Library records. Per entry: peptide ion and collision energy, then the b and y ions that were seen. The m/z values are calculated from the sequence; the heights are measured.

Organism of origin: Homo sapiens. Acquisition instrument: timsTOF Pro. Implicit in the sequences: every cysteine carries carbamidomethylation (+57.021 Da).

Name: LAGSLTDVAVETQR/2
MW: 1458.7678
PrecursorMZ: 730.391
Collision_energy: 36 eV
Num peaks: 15
242.150 798 b3
329.182 999 b4
404.225 208 y3
533.268 563 y4
632.336 463 y5
658.341 684 b7
703.373 724 y6
757.409 329 b8
802.442 711 y7
917.469 791 y8
1018.516 369 y9
1056.557 422 b11
1131.600 402 y10
1218.632 362 y11
1275.654 329 y12

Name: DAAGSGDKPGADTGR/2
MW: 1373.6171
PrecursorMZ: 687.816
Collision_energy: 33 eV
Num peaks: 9
333.188 876 y3
519.252 350 y5
576.274 324 y6
673.326 999 y7
801.421 383 y8
973.470 240 y10
1042.444 539 b12
1060.502 675 y11
1117.523 480 y12

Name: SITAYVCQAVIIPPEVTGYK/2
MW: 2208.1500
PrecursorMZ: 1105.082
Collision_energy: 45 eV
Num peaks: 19
367.198 556 y3
468.245 362 y4
536.271 312 b5
567.314 662 y5
635.340 518 b6
696.356 443 y6
793.409 724 y7
795.371 312 b7
890.462 974 y8
923.429 200 b8
994.466 793 b9
1003.546 375 y9
1093.535 450 b10
1116.630 999 y10
1206.619 425 b11
1215.698 618 y11
1286.735 337 y12
1319.703 343 b12
1414.794 400 y13

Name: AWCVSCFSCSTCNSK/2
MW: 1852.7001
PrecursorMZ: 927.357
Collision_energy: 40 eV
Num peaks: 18
258.124 775 b2
418.154 798 b3
508.218 708 y4
517.223 395 b4
604.255 626 b5
609.266 999 y5
696.298 581 y6
764.285 253 b6
856.329 559 y7
911.354 149 b7
943.361 388 y8
998.386 574 b8
1090.429 388 y9
1158.417 552 b9
1250.460 485 y10
1337.492 992 y11
1436.560 380 y12
1596.591 149 y13

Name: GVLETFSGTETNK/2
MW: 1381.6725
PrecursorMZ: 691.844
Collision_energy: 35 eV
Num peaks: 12
362.203 695 y3
399.224 767 b4
491.246 431 y4
500.271 360 b5
592.294 911 y5
649.315 767 y6
736.347 999 y7
791.393 512 b8
883.416 919 y8
984.463 631 y9
1113.506 312 y10
1226.590 607 y11